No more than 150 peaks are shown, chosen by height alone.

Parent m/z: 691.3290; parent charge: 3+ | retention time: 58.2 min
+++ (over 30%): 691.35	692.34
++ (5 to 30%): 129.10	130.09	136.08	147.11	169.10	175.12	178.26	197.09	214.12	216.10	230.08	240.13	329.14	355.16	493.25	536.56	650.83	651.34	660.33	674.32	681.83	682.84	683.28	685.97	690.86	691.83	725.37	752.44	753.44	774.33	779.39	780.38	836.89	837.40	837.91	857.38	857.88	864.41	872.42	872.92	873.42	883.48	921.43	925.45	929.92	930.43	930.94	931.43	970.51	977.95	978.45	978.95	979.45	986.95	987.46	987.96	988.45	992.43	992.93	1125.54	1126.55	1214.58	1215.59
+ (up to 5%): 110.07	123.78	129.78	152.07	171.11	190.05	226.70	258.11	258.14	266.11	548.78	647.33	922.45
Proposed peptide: VNDADNTKEDSMGANHILK
Chance of being right: 99%
Runners-up: none in contention
Formula: C84H138N26O33S
Theoretical neutral mass: 2070.9640 Da
Cleavages seen: 10 of 18
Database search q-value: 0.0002
Neutral mass: 2070.965 Da
Order taken from the database: N6-K8, E9-D10, G13-L18
Fragment annotation: H immonium 110.07, y1-18 129.10, y1-17 130.09, y1 147.11, b2-17 197.09, b2 214.12, internal NT 216.10, internal ND 230.08, internal KE-18 240.13, internal KE 258.14, b3 329.14, y7 752.44, y7 iso1 753.44, y14^2 779.39, y15^2 836.89, y16^2 872.42, y16^2 iso1 872.92, y16^2 iso2 873.42, y8 883.48, y17-17^2 921.43, y17^2 929.92, y17^2 iso1 930.43, y9 970.51, y18-18^2 977.95, y18-17^2 978.45, y18-17^2 iso1 978.95, y18-17^2 iso2 979.45, y18^2 986.95, y18^2 iso1 987.46, y18^2 iso2 987.96, y11 1214.58, y11 iso1 1215.59

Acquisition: Sample details: organism: Saccharomyces cerevisiae. Enzyme: trypsin. Fragmentation method: HCD.